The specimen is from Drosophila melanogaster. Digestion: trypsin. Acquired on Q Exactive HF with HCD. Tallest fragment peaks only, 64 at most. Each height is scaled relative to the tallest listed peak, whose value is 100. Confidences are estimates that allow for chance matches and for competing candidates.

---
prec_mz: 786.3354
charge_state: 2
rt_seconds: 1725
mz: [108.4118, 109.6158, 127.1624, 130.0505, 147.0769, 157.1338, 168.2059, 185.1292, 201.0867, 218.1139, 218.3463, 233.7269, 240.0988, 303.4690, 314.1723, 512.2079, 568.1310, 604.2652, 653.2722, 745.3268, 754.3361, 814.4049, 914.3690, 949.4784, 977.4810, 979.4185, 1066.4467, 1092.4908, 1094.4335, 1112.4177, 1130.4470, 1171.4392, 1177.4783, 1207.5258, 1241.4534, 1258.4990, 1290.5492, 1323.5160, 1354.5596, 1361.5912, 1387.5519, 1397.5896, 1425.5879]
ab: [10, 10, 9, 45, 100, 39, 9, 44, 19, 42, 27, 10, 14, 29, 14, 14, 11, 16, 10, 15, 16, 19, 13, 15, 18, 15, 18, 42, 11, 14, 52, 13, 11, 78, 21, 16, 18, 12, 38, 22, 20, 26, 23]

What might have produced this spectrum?
LAEQSERYDDM[Oxidation]AQ
Certainty: very high, 99%

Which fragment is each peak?
130.0505 y1-NH3, 147.0769 y1, 157.1338 a2, 185.1292 b2, 201.0867 y2-NH3, 218.1139 y2, 314.1723 b3, 604.2652 b10^2, 754.3361 parent-CH4SO^2, 814.4049 b7, 914.3690 y7, 949.4784 a8, 977.4810 b8, 979.4185 y8-CH4SO, 1066.4467 y9-CH4SO, 1092.4908 b9, 1130.4470 y9, 1207.5258 b10, 1258.4990 y10, 1354.5596 b11, 1361.5912 b12-CH4SO, 1387.5519 y11, 1425.5879 b12

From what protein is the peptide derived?
14-3-3 protein zeta (14-3-3zeta, P29310), residues 15 to 27.

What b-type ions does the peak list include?
b2, b3, b7, b8, b9, b10, b11 and b12.

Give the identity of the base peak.
m/z 147.0769 is labelled y1, which refers to the last residue (Q), charge 1+.

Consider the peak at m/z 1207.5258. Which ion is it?
m/z 1207.5258 is due to b10, that is, the first 10 residues (LAEQSERYDD), charge 1+.